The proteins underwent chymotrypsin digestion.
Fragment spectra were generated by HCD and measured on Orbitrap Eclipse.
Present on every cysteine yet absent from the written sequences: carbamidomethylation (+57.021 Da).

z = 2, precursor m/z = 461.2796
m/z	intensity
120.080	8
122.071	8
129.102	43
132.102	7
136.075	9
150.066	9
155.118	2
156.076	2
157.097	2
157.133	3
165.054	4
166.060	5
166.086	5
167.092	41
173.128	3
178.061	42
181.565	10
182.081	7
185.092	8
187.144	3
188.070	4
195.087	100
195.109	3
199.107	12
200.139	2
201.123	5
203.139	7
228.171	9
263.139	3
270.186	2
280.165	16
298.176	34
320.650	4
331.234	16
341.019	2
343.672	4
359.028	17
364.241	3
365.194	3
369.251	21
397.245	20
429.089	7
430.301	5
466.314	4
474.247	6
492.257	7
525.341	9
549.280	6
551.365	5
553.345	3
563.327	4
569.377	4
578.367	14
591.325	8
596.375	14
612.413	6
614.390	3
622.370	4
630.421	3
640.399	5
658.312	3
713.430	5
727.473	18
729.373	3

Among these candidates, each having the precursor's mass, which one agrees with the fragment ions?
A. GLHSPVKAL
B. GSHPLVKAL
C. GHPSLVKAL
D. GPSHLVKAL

C fits best. In terms of matched b and y ions, the counts are 7 for A, 6 for B, 10 for C and 6 for D.

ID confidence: 0.99
Assigned peaks: 132.102 -> y1, 167.092 -> a2, 195.087 -> b2, 203.139 -> y2, 280.165 -> internal PSL-H2O, 298.176 -> internal PSL, 331.234 -> y3, 364.241 -> y7^2, 397.245 -> internal PSLV, 430.301 -> y4, 474.247 -> b5-H2O, 492.257 -> b5, 525.341 -> internal PSLVK, 563.327 -> a6, 591.325 -> b6, 596.375 -> internal PSLVKA, 612.413 -> y6-H2O, 630.421 -> y6, 727.473 -> y7